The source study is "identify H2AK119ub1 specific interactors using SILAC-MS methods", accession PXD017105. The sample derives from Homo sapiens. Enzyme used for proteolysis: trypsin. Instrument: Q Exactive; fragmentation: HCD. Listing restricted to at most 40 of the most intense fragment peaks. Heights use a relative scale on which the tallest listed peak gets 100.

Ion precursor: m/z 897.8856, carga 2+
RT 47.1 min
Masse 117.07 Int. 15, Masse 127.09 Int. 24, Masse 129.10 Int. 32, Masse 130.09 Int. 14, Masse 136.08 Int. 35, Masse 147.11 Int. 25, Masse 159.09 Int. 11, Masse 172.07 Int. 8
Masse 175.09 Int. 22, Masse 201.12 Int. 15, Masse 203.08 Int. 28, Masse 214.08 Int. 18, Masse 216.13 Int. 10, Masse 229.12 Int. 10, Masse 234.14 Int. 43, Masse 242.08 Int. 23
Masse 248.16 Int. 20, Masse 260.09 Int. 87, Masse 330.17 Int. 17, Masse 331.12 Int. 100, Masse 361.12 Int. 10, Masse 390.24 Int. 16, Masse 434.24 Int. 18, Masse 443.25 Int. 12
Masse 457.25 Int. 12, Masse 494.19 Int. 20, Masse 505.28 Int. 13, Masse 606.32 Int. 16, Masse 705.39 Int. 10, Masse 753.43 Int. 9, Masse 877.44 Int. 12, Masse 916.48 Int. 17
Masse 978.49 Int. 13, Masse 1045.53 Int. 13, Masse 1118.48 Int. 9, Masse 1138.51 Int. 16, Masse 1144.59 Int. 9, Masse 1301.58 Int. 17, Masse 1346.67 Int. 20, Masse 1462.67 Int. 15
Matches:
1. (+57.02)-SDAYYC(+57.02)TGDVTAWTK, possible, 60%
2. SD(+57.02)AYYC(+57.02)TGDVTAWTK, unlikely, 15%
3. other, unlikely, 25%
Measured neutral mass: 1793.757 Da
Fragment annotation, taking the likeliest candidate:
Masse 117.07 Int. 15 a1, Masse 127.09 Int. 24 unknown, Masse 129.10 Int. 32 y1-H2O, Masse 130.09 Int. 14 y1-NH3, Masse 136.08 Int. 35 immonium Y, Masse 147.11 Int. 25 y1, Masse 159.09 Int. 11 immonium W, Masse 172.07 Int. 8 unknown
Masse 175.09 Int. 22 unknown, Masse 201.12 Int. 15 internal-VT, Masse 203.08 Int. 28 unknown, Masse 214.08 Int. 18 unknown, Masse 216.13 Int. 10 unknown, Masse 229.12 Int. 10 unknown, Masse 234.14 Int. 43 unknown, Masse 242.08 Int. 23 b2-H2O
Masse 248.16 Int. 20 y2, Masse 260.09 Int. 87 b2, Masse 330.17 Int. 17 unknown, Masse 331.12 Int. 100 b3, Masse 361.12 Int. 10 unknown, Masse 390.24 Int. 16 unknown, Masse 434.24 Int. 18 y3, Masse 443.25 Int. 12 unknown
Masse 457.25 Int. 12 unknown, Masse 494.19 Int. 20 b4, Masse 505.28 Int. 13 y4, Masse 606.32 Int. 16 y5, Masse 705.39 Int. 10 y6, Masse 753.43 Int. 9 unknown, Masse 877.44 Int. 12 y8, Masse 916.48 Int. 17 unknown
Masse 978.49 Int. 13 y9, Masse 1045.53 Int. 13 unknown, Masse 1118.48 Int. 9 unknown, Masse 1138.51 Int. 16 y10, Masse 1144.59 Int. 9 unknown, Masse 1301.58 Int. 17 y11, Masse 1346.67 Int. 20 unknown, Masse 1462.67 Int. 15 unknown